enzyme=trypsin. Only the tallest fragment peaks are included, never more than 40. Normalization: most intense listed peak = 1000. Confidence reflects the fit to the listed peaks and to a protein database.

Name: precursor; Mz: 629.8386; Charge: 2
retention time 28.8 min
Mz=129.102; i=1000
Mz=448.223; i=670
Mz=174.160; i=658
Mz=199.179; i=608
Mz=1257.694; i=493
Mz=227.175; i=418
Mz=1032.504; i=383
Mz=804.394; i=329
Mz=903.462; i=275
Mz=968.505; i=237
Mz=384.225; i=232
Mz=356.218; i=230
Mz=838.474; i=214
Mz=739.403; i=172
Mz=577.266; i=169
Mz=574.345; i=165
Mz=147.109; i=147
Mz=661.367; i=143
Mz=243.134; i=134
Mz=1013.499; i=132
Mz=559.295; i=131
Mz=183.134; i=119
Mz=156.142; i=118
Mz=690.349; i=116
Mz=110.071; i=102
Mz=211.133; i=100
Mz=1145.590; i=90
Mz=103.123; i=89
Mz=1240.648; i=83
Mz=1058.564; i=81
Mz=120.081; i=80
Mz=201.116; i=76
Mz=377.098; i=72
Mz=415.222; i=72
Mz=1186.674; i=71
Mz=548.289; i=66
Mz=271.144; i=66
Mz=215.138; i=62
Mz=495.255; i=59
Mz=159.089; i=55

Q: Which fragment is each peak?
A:
y1-H2O 129.102
y4 448.223
a2 199.179
b2 227.175
y9 1032.504
y7 804.394
y8 903.462
y9-CH4SO 968.505
y4-CH4SO 384.225
b3 356.218
y5 577.266
y6 690.349
y10 1145.590

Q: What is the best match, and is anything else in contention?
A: ILEVNIEPGM(ox)K
Estimated probability: 0.99

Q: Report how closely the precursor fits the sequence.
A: m/z (calc) = 629.8392; error = -1.0 ppm.

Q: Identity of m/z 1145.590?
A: It is y10 at m/z 1145.590: the last 10 residues (LEVNIEPGMK), charge 1+.

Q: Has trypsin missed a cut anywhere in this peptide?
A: No site was missed.

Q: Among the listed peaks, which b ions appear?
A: b2 and b3.